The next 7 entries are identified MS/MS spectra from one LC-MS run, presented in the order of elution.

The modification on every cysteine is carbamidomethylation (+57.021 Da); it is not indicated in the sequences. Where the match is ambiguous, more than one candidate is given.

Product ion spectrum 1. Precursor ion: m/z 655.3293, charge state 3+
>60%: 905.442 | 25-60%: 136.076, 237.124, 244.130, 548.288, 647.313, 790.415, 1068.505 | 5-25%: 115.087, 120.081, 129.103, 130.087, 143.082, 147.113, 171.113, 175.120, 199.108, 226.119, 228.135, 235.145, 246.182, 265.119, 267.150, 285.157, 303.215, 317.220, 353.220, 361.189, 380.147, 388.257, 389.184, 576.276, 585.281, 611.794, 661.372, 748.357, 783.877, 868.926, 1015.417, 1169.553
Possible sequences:
1. LNGLAGSLHWNNPDGDKR, 90%
Mass error: +0.0 ppm; Matched intensity: 13%
Assignments:
mz,ion
783.877,y14^2+
868.926,y16^2+
228.135,b2
303.215,y2
748.357,y13^2+
285.157,b3
175.120,y1

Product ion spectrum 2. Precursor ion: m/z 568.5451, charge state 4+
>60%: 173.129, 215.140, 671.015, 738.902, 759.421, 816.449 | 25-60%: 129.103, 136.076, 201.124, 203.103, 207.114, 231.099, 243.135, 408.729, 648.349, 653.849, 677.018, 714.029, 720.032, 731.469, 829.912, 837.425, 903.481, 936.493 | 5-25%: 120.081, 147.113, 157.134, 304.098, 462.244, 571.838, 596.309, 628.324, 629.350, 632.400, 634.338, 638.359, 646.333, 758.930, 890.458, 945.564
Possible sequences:
1. LEELKGDNDDENTGIAIIRR, 90%
Mass error: +0.5 ppm; Matched intensity: 19%
Assignments:
mz,ion
215.140,a2
720.032,y19^3+
829.912,y15^2+
677.018,y18^3+
243.135,b2
596.309,y16^3+
629.350,y11^2+
571.838,y10^2+
Probable co-eluting peptide: GMDVVIVTTAK [z=2] - y1 147.113, b3 304.098, y6 632.400, y7 731.469, y9 945.564

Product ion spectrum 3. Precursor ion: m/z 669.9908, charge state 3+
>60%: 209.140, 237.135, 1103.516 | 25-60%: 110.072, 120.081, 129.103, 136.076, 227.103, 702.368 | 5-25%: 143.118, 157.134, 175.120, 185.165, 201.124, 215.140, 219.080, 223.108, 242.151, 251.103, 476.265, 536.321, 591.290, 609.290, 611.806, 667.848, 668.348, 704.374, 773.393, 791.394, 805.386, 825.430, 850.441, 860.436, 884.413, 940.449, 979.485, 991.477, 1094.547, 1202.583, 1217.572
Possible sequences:
1. VATYDLQPEMSAPEVTEK, 90%
Mass error: -0.1 ppm; Matched intensity: 23%
Assignments:
mz,ion
136.076,imm(Y)
702.368,y6
129.103,y1-18
991.477,y9
860.436,y8
609.290,y11^2+
1217.572,y11
791.394,b7
143.118,a2

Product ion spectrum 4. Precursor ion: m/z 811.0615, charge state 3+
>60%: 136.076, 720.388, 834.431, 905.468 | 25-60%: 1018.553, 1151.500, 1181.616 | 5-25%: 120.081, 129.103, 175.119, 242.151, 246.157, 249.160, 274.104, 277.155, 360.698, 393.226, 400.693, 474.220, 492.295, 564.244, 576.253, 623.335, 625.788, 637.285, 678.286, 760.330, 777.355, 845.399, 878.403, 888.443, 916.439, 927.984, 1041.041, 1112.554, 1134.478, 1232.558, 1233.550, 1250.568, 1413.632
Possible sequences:
1. YSQNANVTSEGVYLANPMVFAR, 99%
Mass error: -0.5 ppm; Matched intensity: 88%
Assignments:
mz,ion
720.388,y6
136.076,imm(Y)
905.468,y8
834.431,y7
1181.616,y10
1018.553,y9
1151.500,b11
1250.568,b12
777.355,b7
393.226,y3
249.160,internal-YL-28
120.081,imm(F)
360.698,y6^2+
277.155,internal-YL
175.119,y1
760.330,b7-17
678.286,b6
564.244,b5
1233.550,b12-17
492.295,y4
1413.632,b13
878.403,b8
623.335,y5
1134.478,b11-17
274.104,internal-SEG
1232.558,b12-18
246.157,y2
888.443,y8-17

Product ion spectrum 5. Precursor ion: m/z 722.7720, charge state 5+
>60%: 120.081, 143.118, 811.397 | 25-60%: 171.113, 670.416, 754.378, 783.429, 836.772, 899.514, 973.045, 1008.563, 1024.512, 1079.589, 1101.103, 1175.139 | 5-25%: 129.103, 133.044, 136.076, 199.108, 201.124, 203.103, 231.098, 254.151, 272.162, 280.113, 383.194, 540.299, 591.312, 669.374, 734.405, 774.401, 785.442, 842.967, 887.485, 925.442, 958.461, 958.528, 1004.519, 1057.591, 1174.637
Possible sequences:
1. GITEPTPTFSACFGQAFLELHPTKYAEELVKK, 90%
Mass error: +0.3 ppm; Matched intensity: 63%
Assignments:
mz,ion
120.081,imm(F)
143.118,a2
1008.563,y17^2+
973.045,y16^2+
1101.103,y19^2+
899.514,y15^2+
171.113,b2
783.429,y20^3+
836.772,y21^3+
1175.139,y20^2+ iso1
383.194,b4-18
734.405,y19^3+
231.098,internal-TE
254.151,b3-18
136.076,imm(Y)
272.162,b3
842.967,y14^2+
199.108,internal-PT
203.103,internal-TE-28
1004.519,y26^3+
129.103,y1-18
133.044,imm(C(cam))
1174.637,y20^2+
Probable co-eluting peptide: QMFGAEGYEVVAINDLTSPK [z=3] - y7 774.401, y8 887.485, y9 958.528, y10 1057.591

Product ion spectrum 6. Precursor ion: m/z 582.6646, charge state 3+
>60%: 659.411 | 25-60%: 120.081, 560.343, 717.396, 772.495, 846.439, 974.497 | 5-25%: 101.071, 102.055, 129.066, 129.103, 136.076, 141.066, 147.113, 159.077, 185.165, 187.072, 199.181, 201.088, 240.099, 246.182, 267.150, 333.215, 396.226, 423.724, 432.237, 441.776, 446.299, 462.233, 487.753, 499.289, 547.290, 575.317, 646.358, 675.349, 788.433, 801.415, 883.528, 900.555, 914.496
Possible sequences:
1. ADLKAFAEQLVNLSVK, 99%
Mass error: -0.2 ppm; Matched intensity: 77%
Assignments:
mz,ion
659.411,y6
772.495,y7
560.343,y5
120.081,imm(F)
717.396,b7
974.497,b9
846.439,b8
129.103,y1-18
646.358,b6
333.215,y3
102.055,imm(E)
900.555,y8
187.072,b2
883.528,y8-17
147.113,y1
423.724,b8^2+
441.776,y8-18^2+
446.299,y4
101.071,imm(Q)
159.077,a2
499.289,b5
246.182,y2
487.753,b9^2+
201.088,internal-AE

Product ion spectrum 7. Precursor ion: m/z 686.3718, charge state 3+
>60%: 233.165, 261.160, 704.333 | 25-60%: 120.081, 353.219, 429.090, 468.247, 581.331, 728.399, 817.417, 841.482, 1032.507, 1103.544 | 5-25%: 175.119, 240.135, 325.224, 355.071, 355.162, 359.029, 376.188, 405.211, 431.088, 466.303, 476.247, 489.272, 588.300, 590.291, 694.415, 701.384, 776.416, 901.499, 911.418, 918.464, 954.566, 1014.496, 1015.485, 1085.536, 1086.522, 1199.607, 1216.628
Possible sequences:
1. LFLDPAAIIANTLNNATER, 99%
Mass error: -0.8 ppm; Matched intensity: 80%
Assignments:
mz,ion
233.165,a2
704.333,y6
261.160,b2
841.482,b8
1032.507,y9
817.417,y7
728.399,b7
120.081,imm(F)
1103.544,y10
353.219,internal-PAAI
918.464,y8
240.135,internal-PAA
1086.522,y10-17
590.291,y5
1199.607,y11-17
489.272,b4
1216.628,y11
1015.485,y9-17
466.303,internal-PAAII
355.162,internal-DPAA
405.211,y3
476.247,y4
175.119,y1
1085.536,y10-18
376.188,internal-FLD
1014.496,y9-18
954.566,b9
776.416,y15-17^2+

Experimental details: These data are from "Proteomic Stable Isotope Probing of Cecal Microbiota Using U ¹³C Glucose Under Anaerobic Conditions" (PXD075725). Proteomic stable isotope probing was used to identify active members of mouse cecal microbiota that assimilate carbon from glucose. Cecal microbiota were incubated anaerobically in deoxygenated M9 medium with 100% U-13C glucose, and proteins were analysed by metaproteomics to measure 13C incorporation. Recorded for this sample: organism: mouse cecal microbiota; treatment: 100% U-13C glucose labelling; medium: deoxygenated M9 medium with 0.3 g/L sodium thioglycolate; setting: anaerobic incubation. Digestion of the proteins employed trypsin. The peptide ions were fragmented by HCD; the mass spectrometer was Orbitrap Fusion Lumos.